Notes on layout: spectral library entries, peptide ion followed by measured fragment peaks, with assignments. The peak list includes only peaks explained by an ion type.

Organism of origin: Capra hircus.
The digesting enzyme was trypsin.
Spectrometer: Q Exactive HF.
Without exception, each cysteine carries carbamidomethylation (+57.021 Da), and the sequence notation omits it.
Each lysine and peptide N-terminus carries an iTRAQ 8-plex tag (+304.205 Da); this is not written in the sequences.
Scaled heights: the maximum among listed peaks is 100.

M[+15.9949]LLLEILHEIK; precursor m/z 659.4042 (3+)
#1 102.055	9 imm(E)
#2 110.071	100 imm(H)
#3 267.108	16 internal HE
#4 415.754	20 y4²⁺
#5 451.315	38 y1
#6 452.244	15 b1
#7 564.396	34 y2
#8 565.329	23 b2
#9 614.418	14 b3-CH4SO
#10 678.418	25 b3
#11 693.445	32 y3
#12 830.490	17 y4
#13 856.543	37 b5-CH4SO
#14 920.538	37 b5
#15 969.621	19 b6-CH4SO
Posterior probability: 0.99

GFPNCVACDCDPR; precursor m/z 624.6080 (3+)
#1 133.043	17 imm(C(cam))
#2 158.094	3 y1-NH3
#3 175.119	21 y1
#4 255.146	10 y2-NH3
#5 272.172	100 y2
#6 362.230	26 b1
#7 372.133	4 internal PNC
#8 481.302	27 a2
#9 509.298	56 b2
#10 547.228	4 y4
#11 720.397	8 b4
#12 822.289	3 y6
#13 852.430	3 a5
#14 880.427	5 b5
#15 893.319	12 y7
Posterior probability: 0.99

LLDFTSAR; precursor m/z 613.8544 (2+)
#1 112.087	11 imm(R-NH3)
#2 158.092	21 y1-NH3
#3 159.077	8 internal SA
#4 175.119	60 y1
#5 229.131	12 y2-NH3
#6 231.113	5 internal FT-H2O
#7 235.109	5 internal DF-CO
#8 246.157	7 y2
#9 249.124	5 internal FT
#10 263.104	8 internal DF
#11 316.162	15 y3-NH3
#12 333.191	8 y3
#13 346.140	6 internal DFT-H2O
#14 364.151	5 internal DFT
#15 390.297	9 a1
#16 417.210	8 y4-NH3
#17 418.292	49 b1
#18 434.239	11 y4
#19 531.378	13 b2
#20 563.293	6 y5-H2O
#21 564.273	8 y5-NH3
#22 581.305	100 y5
#23 646.404	42 b3
#24 679.307	6 y6-NH3
#25 696.332	34 y6
#26 791.411	5 y7-H2O
#27 793.472	9 b4
#28 809.415	44 y7
#29 963.540	4 b6-H2O
Posterior probability: 0.99

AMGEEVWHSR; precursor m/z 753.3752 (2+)
#1 110.071	100 imm(H)
#2 158.093	29 y1-NH3
#3 159.091	42 imm(W)
#4 175.119	98 y1
#5 262.152	27 y2
#6 376.247	98 b1
#7 382.177	74 y3-NH3
#8 399.211	35 y3
#9 585.301	38 y4
#10 684.360	38 y5
#11 813.410	23 y6
#12 822.390	45 b5
#13 921.459	54 b6
#14 999.463	58 y8
#15 1130.499	91 y9
Posterior probability: 0.99